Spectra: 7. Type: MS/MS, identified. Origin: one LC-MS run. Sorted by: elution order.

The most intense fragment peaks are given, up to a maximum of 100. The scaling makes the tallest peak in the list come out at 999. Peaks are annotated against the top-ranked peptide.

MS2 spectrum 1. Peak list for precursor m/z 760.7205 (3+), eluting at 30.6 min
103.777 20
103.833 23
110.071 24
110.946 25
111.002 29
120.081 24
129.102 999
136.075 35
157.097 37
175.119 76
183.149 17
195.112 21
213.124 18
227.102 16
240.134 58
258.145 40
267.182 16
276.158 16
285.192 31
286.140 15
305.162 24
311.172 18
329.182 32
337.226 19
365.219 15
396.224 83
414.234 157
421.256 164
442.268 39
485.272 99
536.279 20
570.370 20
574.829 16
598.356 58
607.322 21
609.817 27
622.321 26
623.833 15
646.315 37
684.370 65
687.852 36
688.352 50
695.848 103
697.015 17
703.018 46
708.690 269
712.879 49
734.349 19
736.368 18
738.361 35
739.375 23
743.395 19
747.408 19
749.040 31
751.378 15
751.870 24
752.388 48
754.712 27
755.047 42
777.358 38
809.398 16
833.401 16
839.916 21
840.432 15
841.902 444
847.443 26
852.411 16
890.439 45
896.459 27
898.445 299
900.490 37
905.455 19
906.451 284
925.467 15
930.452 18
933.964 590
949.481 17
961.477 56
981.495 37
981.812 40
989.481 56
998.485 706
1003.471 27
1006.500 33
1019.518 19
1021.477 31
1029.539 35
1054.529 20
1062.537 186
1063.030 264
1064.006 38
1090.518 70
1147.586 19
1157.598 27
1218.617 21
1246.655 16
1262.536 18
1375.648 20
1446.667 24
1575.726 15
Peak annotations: y1 +R 175.119; y3 +VF 421.256; y4 +D 536.279; y5 +A 607.322; y6 +M 738.361; y7 +A 809.398; y8 +P 906.451; y9 +D 1021.477; y11++ +NR 646.315; y12++ +V 695.848; y14++ +YE 841.902; y15++ +I 898.445; y16++ +A 933.964; y17++ +E 998.485; y18++ +K 1062.537; y18+++ 708.690; b2 +GV 157.097; b3 +K 285.192; b4 +E 414.234; b5 +A 485.272; b6 +I 598.356; b12++ 687.852; b17++ 930.452; y2-NH3 305.162; y9-H2O 1003.471; y17-H2O++ 989.481; b3-H2O 267.182; b4-H2O 396.224; a2 129.102; precursor-H2O+++ 754.712; precursor-NH3+++ 755.047; int KE-H2O 240.134; int KE 258.145; int ADV 286.140; int KEA-H2O 311.172; int KEA 329.182; int KEAI 442.268; imm. F 120.081; imm. Y 136.075; b12++ isotope 688.352; y18++ isotope 1063.030
Proposed sequence: GVKEAIYEVNRDPAMADVFR
Confidence in the match: secure
Explained intensity: 78%
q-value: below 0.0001
Taxon: Akkermansia muciniphila
Stretches of unproven order: G1-V2, Y7-E8, N10-R11, V18-F19

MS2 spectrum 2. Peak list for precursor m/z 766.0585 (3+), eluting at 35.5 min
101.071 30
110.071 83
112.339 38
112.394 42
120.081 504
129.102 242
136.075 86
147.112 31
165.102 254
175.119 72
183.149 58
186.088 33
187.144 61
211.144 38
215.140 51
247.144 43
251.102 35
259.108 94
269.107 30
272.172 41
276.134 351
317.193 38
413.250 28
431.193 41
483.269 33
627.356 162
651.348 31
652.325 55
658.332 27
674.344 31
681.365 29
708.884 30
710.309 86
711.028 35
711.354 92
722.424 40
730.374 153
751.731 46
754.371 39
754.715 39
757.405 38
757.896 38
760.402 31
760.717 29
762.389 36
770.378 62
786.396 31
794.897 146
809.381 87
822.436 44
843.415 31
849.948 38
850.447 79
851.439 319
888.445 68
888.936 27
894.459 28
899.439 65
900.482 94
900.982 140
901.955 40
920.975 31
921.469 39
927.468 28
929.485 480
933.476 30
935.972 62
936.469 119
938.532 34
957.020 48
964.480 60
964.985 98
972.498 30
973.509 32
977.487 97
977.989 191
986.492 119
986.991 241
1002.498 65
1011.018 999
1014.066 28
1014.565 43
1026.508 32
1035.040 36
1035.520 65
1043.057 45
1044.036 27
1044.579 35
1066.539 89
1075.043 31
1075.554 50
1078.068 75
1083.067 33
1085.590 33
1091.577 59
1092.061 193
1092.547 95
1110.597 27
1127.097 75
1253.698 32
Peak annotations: y1 +R 175.119; y3 +AA 317.193; y12++ 730.374; y13++ +E 794.897; y14++ +L 851.439; y15++ +V 900.982; y16++ +G 929.485; y17++ +Y 1011.018; y17+++ 674.344; y18++ +Q 1075.043; b2 +FQ 276.134; y16-NH3++ 920.975; y17-NH3++ 1002.498; y18-NH3++ 1066.539; b2-NH3 259.108; int GQ 186.088; imm. Q 101.071; imm. F 120.081; imm. Y 136.075; y16-NH3++ isotope 921.469; y18++ isotope 1075.554
Proposed sequence: FQYGVLEGQFRKYYAEAAR
Confidence in the match: secure
Explained intensity: 44%
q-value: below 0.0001
Taxon: Akkermansia muciniphila
Stretches of unproven order: G8-E16

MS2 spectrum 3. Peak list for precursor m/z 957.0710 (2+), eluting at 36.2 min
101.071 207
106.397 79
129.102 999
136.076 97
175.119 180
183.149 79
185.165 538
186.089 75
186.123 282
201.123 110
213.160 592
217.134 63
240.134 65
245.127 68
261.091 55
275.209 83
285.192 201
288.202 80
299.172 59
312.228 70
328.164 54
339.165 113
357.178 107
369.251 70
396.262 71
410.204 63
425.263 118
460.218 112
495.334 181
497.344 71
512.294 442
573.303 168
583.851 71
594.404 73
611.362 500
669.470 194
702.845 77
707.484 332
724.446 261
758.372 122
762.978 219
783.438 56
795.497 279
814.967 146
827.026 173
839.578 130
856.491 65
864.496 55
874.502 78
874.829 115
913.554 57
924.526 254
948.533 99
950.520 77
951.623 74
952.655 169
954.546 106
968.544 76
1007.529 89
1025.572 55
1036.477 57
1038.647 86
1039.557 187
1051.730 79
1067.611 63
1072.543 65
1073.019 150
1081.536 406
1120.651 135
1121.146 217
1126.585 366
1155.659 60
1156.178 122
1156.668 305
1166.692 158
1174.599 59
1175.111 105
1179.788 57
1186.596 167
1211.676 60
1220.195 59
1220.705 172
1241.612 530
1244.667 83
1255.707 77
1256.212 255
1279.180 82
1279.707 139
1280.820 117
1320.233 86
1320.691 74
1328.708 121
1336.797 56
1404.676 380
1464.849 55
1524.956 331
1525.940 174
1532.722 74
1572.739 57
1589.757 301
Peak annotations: y2 +KK 275.209; y6 669.470; y8 +GL 839.578; y9 +L 952.655; y10 +V 1051.730; y11 +Q 1179.788; y12 +T 1280.820; y14 +PF 1524.956; y14++ 762.978; y15++ +K 827.026; b2 +ME 261.091; b11 1244.667; y1-H2O 129.102; imm. Q 101.071
Proposed sequence: MEKPFTQVLGLPALLKK
Confidence in the match: probable
Explained intensity: 18%
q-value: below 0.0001
Taxon: Akkermansia muciniphila
Stretches of unproven order: M1-E2, P4-F5, G10-L11, P12-L15

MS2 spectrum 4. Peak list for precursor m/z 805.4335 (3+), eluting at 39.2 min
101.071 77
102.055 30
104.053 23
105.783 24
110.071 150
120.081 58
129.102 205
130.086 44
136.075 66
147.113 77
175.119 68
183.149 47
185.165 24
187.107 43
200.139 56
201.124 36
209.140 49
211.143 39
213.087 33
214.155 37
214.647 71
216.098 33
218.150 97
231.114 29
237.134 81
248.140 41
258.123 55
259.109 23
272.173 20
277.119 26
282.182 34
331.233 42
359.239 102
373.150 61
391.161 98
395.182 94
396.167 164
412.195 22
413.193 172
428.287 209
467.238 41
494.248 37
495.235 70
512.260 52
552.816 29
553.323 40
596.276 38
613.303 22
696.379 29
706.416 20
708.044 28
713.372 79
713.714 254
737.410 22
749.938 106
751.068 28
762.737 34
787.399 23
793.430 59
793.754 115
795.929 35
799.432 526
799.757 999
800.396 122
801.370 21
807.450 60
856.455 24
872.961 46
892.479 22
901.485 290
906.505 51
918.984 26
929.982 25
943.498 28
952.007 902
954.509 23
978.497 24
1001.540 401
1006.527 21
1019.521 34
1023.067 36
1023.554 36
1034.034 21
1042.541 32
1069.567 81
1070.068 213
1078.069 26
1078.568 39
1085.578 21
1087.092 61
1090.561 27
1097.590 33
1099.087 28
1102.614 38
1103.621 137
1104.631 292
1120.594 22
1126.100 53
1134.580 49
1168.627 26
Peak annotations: y1 +R 175.119; y3 +AI 359.239; y14++ 706.416; y15++ +S 749.938; y16++ +D 807.450; y18++ +GM 901.485; y19++ +T 952.007; y20++ +V 1001.540; y21++ +H 1070.068; y21+++ 713.714; y22+++ +F 762.737; b3 +QFH 413.193; b4 +V 512.260; b5 +T 613.303; b7 +GM 801.370; y8-NH3 856.455; y18-H2O++ 892.479; y19-NH3++ 943.498; b2-H2O 258.123; b2-NH3 259.109; b3-H2O 395.182; b3-NH3 396.167; b4-H2O 494.248; b4-NH3 495.235; b5-NH3 596.276; b20-H2O++ 1019.521; a1 101.071; a2 248.140; int VT 201.124; int HV-CO 209.140; int HV 237.134; imm. M 104.053; imm. H 110.071; imm. F 120.081
Proposed sequence: QFHVTGMDSLLAGAIATRADAIR
Confidence in the match: probable
Explained intensity: 44%
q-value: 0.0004
Taxon: Akkermansia muciniphila
Stretches of unproven order: G6-M7, L10-D20, A21-I22

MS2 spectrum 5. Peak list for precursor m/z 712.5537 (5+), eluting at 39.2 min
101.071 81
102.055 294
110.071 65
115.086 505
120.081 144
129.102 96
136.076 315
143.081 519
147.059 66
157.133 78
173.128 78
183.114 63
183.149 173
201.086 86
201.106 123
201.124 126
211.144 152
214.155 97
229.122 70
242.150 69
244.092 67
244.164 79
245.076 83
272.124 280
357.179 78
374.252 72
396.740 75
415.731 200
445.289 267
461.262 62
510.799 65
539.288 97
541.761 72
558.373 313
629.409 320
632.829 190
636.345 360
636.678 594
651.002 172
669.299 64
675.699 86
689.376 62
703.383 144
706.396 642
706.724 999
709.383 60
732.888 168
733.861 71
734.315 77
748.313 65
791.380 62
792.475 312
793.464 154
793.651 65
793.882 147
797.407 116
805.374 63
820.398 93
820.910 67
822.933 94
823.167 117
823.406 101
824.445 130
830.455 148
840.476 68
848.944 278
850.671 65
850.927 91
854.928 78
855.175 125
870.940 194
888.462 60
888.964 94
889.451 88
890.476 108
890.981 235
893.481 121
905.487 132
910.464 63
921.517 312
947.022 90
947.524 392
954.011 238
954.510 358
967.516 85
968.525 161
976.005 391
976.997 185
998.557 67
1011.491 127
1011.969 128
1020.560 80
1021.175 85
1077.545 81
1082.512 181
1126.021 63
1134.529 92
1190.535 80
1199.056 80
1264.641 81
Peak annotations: y3 +ARK 374.252; y4 +A 445.289; y5 +I 558.373; y6 +A 629.409; y7 +Y 792.475; y7++ 396.740; y8 +E 921.517; y8++ 461.262; y9++ +V 510.799; y11 +DE 1264.641; y11++ 632.829; y12++ +I 689.376; y13++ +S 732.888; y14++ +E 797.407; y15++ +F 870.940; y17++ +PL 976.005; y17+++ 651.002; b2 +AA 143.081; b3 +E 272.124; b13++ 748.313; y1-H2O 129.102; b19-H2O++ 1082.512; a2 115.086; int EVQ 357.179; imm. Q 101.071; imm. E 102.055; imm. H 110.071; imm. F 120.081; imm. Y 136.076
Proposed sequence: AAEVQNNQDNHHHLPLFESIDEVEYAIAARK
Confidence in the match: secure
Explained intensity: 36%
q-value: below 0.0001
Taxon: Akkermansia muciniphila
Stretches of unproven order: V4-H13, P15-L16, D21-E22, A29-K31

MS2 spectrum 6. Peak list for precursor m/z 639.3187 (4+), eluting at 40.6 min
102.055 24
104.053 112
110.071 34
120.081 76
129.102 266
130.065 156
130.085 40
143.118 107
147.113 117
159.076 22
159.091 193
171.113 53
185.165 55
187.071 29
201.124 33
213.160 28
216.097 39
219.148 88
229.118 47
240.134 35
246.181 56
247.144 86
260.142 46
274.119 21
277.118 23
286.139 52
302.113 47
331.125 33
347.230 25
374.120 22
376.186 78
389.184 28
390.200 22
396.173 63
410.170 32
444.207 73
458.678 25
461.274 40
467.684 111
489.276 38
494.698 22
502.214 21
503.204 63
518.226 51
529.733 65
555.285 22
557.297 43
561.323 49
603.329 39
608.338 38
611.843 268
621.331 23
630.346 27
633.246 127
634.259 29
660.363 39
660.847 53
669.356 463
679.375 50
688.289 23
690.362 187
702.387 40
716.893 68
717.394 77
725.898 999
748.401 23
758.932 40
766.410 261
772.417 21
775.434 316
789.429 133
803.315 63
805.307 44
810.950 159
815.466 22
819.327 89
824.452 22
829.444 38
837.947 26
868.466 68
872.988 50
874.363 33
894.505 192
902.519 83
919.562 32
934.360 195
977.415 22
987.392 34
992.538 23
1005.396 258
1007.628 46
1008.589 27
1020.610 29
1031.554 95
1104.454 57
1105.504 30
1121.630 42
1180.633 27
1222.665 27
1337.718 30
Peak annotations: y1 +K 147.113; y2 +V 246.181; y3 +T 347.230; y4 +N 461.274; y5 +F 608.338; y6 +A 679.375; y7 +S 766.410; y8 +K 894.505; y10 +NL 1121.630; y10++ 561.323; y11 +T 1222.665; y11++ 611.843; y12 +D 1337.718; y12++ 669.356; y13++ +L 725.898; y14++ +V 775.434; y15++ +A 810.950; y16++ +D 868.466; b2 +MK 260.142; b3 +E 389.184; b4 +E 518.226; b5 +D 633.246; b6 +W 819.327; b6++ 410.170; b7 +D 934.360; b7++ 467.684; b8 +A 1005.396; b8++ 503.204; b9 +V 1104.454; y1-H2O 129.102; y1-NH3 130.085; y7-H2O 748.401; y11-NH3++ 603.329; y12-NH3++ 660.847; y13-H2O++ 716.893; y13-NH3++ 717.394; b7-H2O++ 458.678; b8-H2O 987.392; int AV-CO 143.118; int SA 159.076; int AV 171.113; int VL-CO 185.165; int DA 187.071; int TV 201.124; int VL 213.160; int TN 216.097; int LD 229.118; int DW-CO 274.119; int DAV 286.139; int DW 302.113; int DTN 331.125; int EED 374.120; int LDTN 444.207; int KEED 502.214; imm. E 102.055; imm. M 104.053; imm. F 120.081; imm. W 159.091
Proposed sequence: MKEEDWDAVLDTNLKSAFNTVK
Confidence in the match: secure
Explained intensity: 74%
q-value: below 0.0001
Taxon: Akkermansia muciniphila
Stretches of unproven order: M1-K2, N13-L14
Probable second peptide in the scan: VFELVGDMVLR/2 at m/z 639.35, with b2 247.144; b3 376.186; y6 690.362; y7 789.429; y9 1031.554

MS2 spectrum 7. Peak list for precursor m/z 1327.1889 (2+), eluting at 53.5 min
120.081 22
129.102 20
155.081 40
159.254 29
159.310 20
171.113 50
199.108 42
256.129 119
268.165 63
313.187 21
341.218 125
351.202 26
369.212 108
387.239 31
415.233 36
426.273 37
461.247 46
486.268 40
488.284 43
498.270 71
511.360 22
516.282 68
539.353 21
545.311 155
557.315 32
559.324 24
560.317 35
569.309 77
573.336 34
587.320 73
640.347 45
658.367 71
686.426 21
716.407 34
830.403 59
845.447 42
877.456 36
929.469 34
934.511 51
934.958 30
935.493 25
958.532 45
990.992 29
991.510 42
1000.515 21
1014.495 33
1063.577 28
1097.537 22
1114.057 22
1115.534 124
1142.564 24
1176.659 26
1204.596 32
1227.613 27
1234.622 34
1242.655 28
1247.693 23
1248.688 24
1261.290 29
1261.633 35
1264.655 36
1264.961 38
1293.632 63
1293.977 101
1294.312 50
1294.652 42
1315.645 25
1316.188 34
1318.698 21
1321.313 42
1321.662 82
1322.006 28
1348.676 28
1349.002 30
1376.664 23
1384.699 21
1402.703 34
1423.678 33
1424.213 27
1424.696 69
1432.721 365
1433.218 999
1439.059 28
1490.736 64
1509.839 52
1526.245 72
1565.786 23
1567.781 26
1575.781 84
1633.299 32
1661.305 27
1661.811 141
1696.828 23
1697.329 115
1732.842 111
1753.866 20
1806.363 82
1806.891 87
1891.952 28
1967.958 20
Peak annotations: y5 545.311; y12 1294.652; y18 1967.958; b2 +LG 171.113; b5 +IAA 426.273; b6 +L 539.353; b7 +F 686.426; b14 1490.736; y1-H2O 129.102; y24-H2O++ 1261.633; a6 511.360; imm. F 120.081
Proposed sequence: LGIAALFPKEMGMMAGVYDIPGIMK
Confidence in the match: probable
Explained intensity: 9%
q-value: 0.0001
Taxon: Akkermansia muciniphila
Stretches of unproven order: L1-G2, I3-A5, P8-M13, A15-I20, P21-K25
Probable second peptide in the scan: TPGLFAAGDVADPHYRQAISSAGMGCSAAIEAERYLLGL/3 at m/z 1326.99, with b2 199.108; b3 256.129; b4 369.212; b5 516.282; b6 587.320; b9 830.403; b10 929.469; b11 1000.515; y9 1063.577; b12 1115.534; y10 1176.659; y11 1247.693; y16 1696.828; y17 1753.866

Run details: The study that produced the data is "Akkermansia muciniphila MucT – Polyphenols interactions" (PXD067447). The sample under study is from Akkermansia muciniphila ATCC BAA-835. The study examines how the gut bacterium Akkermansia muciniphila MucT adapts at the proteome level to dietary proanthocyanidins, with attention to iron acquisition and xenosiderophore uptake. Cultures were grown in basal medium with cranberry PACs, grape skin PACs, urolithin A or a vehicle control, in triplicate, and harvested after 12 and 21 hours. Experimental condition: strain: MucT (ATCC BAA-835); material: cells; medium: basal medium; treatment: vehicle control; time: 21 h. Digestion of the proteins employed trypsin. The fragmentation method was HCD, and the measurements were made on Orbitrap Exploris 480.